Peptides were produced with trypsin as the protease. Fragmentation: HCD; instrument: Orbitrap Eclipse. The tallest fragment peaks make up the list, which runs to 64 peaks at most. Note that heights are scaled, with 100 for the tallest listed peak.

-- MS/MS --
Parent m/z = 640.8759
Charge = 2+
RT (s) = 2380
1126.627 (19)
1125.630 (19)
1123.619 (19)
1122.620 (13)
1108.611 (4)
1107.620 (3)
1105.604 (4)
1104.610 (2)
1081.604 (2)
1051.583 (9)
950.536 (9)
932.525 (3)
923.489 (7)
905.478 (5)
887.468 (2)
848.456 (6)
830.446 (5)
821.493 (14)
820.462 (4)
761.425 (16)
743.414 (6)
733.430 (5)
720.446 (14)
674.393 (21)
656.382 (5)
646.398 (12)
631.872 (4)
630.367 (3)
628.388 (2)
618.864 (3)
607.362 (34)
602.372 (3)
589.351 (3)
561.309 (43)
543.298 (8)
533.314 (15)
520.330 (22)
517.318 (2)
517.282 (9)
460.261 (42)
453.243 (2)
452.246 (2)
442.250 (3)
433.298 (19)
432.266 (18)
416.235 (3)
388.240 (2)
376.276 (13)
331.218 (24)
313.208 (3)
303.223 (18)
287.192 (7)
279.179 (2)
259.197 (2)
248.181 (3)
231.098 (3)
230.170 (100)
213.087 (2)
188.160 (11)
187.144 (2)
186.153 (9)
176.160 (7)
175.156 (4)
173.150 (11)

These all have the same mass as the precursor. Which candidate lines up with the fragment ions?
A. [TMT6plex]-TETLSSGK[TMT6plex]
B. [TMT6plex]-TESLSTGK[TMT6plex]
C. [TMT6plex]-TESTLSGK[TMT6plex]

Best fit: A
How many b and y ions match? 14 for A, 8 for B and 10 for C.

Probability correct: 0.99
Peak annotations:
| m/z | ion |
|---|---|
| 230.170 | cleaved tag |
| 561.309 | b3 |
| 460.261 | b2 |
| 607.362 | y4 |
| 331.218 | b1 |
| 520.330 | y3 |
| 674.393 | b4 |
| 433.298 | y2 |
| 303.223 | a1 |
| 432.266 | a2 |
| 761.425 | b5 |
| 533.314 | a3 |
| 821.493 | y6 |
| 720.446 | y5 |
| 376.276 | y1 |
| 646.398 | a4 |
| 950.536 | y7 |
| 543.298 | b3-18 |
| 848.456 | b6 |
| 743.414 | b5-18 |
| 733.430 | a5 |
| 656.382 | b4-18 |
| 830.446 | b6-18 |
| 905.478 | b7 |
| 820.462 | a6 |
| 631.872 | precursor-18^2 |
| 442.250 | b2-18 |
| 932.525 | y7-18 |
| 231.098 | internal ET |
| 589.351 | y4-18 |
| 213.087 | internal ET-18 |
| 887.468 | b7-18 |